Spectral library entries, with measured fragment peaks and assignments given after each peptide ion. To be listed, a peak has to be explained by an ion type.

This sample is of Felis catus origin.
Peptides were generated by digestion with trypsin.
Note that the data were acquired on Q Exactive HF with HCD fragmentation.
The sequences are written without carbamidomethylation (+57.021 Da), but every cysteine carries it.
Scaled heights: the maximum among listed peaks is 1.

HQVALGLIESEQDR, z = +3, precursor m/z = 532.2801
84.045 0.150 = imm(E-H2O)
86.097 1.000 = imm(L/I)
101.071 0.082 = imm(Q)
102.055 0.153 = imm(E)
110.072 0.304 = imm(H)
112.087 0.022 = imm(R-NH3)
158.092 0.055 = y1-NH3
175.119 0.286 = y1
189.086 0.018 = internal ES-CO
199.071 0.015 = internal ES-H2O
215.139 0.059 = internal IE-CO
217.082 0.018 = internal ES
242.149 0.015 = internal ALG
243.134 0.016 = internal IE
266.123 0.062 = b2
365.192 0.037 = b3
401.181 0.016 = y3-NH3
418.205 0.023 = y3
436.228 0.057 = b4
606.340 0.117 = b6
634.278 0.135 = y5
719.420 0.074 = b7
745.305 0.040 = y6-H2O
763.316 0.096 = y6
ID confidence: confident

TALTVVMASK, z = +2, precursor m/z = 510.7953
72.082 0.330 = imm(V)
74.061 0.087 = a1
84.081 0.334 = imm(K-NH3)
86.097 0.551 = imm(L/I)
129.102 1.000 = y1-H2O
130.087 0.051 = y1-NH3
145.097 0.339 = a2
147.113 0.101 = y1
155.081 0.022 = b2-H2O
173.093 0.223 = b2
234.144 0.062 = y2
300.191 0.052 = internal TVV
305.183 0.049 = y3
436.222 0.074 = y4
535.289 0.076 = y5
634.357 0.053 = y6
735.397 0.071 = y7
ID confidence: confident

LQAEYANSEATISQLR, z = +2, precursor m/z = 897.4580
136.076 0.367 = imm(Y)
175.119 0.360 = y1
200.103 0.100 = internal QA
201.086 0.138 = internal AE
201.123 0.142 = internal IS
215.141 0.064 = internal TI
225.122 0.159 = b2-NH3
235.108 0.060 = internal YA
242.150 1.000 = b2
313.187 0.364 = b3
329.147 0.086 = internal QAE
503.292 0.280 = y4
717.425 0.124 = y6
788.459 0.311 = y7
917.503 0.104 = y8
1004.526 0.364 = y9
1118.579 0.480 = y10
1172.593 0.096 = y11-NH3
1189.621 0.547 = y11
1352.666 0.385 = y12
1481.720 0.243 = y13
1552.773 0.544 = y14
ID confidence: confident

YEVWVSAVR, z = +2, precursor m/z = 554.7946
84.045 0.061 = imm(E-H2O)
102.055 0.080 = imm(E)
136.076 1.000 = imm(Y)
158.093 0.052 = y1-NH3
159.078 0.015 = internal SA
159.092 0.142 = imm(W)
175.119 0.373 = y1
257.161 0.068 = y2-NH3
265.118 0.726 = a2
274.188 0.024 = y2
286.155 0.163 = internal VW
293.113 0.733 = b2
328.198 0.025 = y3-NH3
345.224 0.041 = y3
350.692 0.014 = y6-NH3++
392.181 0.078 = b3
415.227 0.032 = y4-NH3
432.257 0.280 = y4
514.299 0.014 = y5-NH3
531.326 0.397 = y5
700.376 0.027 = y6-NH3
717.405 0.545 = y6
816.473 0.370 = y7
927.508 0.013 = y8-H2O
945.517 0.068 = y8
ID confidence: confident

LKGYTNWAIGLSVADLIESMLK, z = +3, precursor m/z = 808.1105
129.103 1.000 = y1-H2O
130.086 0.220 = y1-NH3
136.076 0.843 = imm(Y)
141.102 0.441 = b3-H2O++
147.113 0.507 = y1
159.092 0.820 = imm(W)
240.135 0.394 = internal GLS-H2O
242.150 0.315 = internal AIG
258.146 0.463 = internal GLS
260.197 0.285 = y2
300.156 0.273 = internal ADL
372.168 0.169 = internal NWA
391.239 0.172 = y3
478.270 0.351 = y4
589.308 0.103 = y5-H2O
607.314 0.320 = y5
720.395 0.254 = y6
833.468 0.242 = y7
934.478 0.306 = b8
948.498 0.295 = y8
1019.540 0.513 = y9
1047.554 0.150 = b9
1104.577 0.170 = b10
ID confidence: confident